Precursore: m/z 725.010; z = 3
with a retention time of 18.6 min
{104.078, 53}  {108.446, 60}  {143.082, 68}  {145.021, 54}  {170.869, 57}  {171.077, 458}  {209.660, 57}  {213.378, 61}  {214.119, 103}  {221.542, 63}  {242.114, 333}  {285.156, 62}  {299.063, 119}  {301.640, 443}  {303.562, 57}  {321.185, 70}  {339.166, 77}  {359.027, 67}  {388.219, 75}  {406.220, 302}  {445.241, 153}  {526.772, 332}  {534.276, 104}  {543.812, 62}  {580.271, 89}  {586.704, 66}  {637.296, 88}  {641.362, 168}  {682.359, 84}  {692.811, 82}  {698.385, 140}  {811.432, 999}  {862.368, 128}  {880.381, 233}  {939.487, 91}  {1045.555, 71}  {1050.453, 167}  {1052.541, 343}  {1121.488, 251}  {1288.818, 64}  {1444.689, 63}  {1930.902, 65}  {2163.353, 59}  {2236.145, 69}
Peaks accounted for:
- internal GP[+15.9949]-CO, 143.082
- internal GP[+15.9949], 171.077
- y5-H2O^2, 214.119
- internal GP[+15.9949]A, 242.114
- y7^2, 321.185
- internal P[+15.9949]AGP, 339.166
- y4, 388.219
- y9^2, 406.220
- y5, 445.241
- y12^2, 526.772
- y7, 641.362
- y8, 698.385
- y9, 811.432
- b11-H2O, 862.368
- b11, 880.381
- y11, 939.487
- b13, 1050.453
- y12, 1052.541
- b14, 1121.488
Candidates:
#1 GEGGP[+15.9949]AGPP[+15.9949]GAP[+15.9949]GAP[+15.9949]GAP[+15.9949]GPVGPSGK, probability 0.20
#2 GEGGPAGP[+15.9949]P[+15.9949]GAP[+15.9949]GAP[+15.9949]GAP[+15.9949]GPVGPSGK, probability 0.20
#3 something else, probability 0.60

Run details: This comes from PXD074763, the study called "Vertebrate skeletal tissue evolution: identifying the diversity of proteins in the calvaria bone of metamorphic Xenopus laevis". Sample origin: Xenopus laevis. Experimental condition: material: calvaria bone (frontoparietal); time: stage NF60 (metamorphic tadpole). Digestion of the proteins employed trypsin. Instrument and fragmentation method: Q Exactive HF-X, HCD.